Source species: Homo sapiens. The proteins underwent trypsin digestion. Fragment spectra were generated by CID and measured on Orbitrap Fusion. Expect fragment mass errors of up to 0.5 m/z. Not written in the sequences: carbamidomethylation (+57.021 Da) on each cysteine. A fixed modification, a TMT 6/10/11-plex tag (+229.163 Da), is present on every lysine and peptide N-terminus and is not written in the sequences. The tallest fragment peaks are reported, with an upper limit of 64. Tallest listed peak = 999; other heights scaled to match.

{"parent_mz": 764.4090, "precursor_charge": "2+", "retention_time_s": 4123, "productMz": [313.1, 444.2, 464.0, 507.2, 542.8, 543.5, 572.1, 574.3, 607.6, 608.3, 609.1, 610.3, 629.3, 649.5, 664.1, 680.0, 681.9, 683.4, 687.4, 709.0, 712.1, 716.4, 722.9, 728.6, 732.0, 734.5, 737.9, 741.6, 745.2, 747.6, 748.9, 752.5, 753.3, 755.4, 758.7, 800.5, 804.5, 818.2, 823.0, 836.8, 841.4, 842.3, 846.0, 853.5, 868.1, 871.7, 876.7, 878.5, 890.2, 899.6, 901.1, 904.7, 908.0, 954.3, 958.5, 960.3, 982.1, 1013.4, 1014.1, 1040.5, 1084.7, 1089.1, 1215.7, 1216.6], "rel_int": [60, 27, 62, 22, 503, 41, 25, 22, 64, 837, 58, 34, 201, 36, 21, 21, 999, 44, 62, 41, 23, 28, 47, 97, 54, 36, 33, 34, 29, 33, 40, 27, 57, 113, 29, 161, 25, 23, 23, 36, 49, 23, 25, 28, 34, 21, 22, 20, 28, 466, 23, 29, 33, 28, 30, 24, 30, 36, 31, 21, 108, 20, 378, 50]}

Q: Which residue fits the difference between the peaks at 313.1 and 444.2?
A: Gap of 131.1 observed, consistent with residue mass 131.0 for methionine (M).

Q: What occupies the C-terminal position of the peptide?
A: The residue is phenylalanine (F).

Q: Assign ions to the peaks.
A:
* 313.1 = y2
* 444.2 = y3
* 629.3 = y5
* 728.6 = y6
* 574.3 = b4
* 687.4 = b5
* 800.5 = b6
* 899.6 = b7
* 1084.7 = b9
* 1215.7 = b10
* 755.4 = precursor-H2O 2+
* 1216.6 = b10 M+1

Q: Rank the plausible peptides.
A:
* TDGALLVNAMFF [0.99]

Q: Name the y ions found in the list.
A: y2, y3, y5 and y6.

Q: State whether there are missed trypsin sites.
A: It has none.